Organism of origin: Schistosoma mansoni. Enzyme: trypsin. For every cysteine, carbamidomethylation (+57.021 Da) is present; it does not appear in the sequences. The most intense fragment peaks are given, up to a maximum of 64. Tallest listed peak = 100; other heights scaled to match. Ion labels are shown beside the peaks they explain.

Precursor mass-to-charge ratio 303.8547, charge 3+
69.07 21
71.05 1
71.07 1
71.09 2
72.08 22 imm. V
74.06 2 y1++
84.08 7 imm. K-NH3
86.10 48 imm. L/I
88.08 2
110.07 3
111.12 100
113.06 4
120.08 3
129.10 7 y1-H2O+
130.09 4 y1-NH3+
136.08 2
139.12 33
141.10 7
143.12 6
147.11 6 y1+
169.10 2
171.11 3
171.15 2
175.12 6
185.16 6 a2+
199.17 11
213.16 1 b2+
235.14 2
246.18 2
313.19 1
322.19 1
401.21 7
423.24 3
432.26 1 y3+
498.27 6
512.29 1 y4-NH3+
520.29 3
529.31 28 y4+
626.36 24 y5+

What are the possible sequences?
IVAPPERK
How sure: confident, 99%

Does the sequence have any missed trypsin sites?
1; cleavage was missed after R7.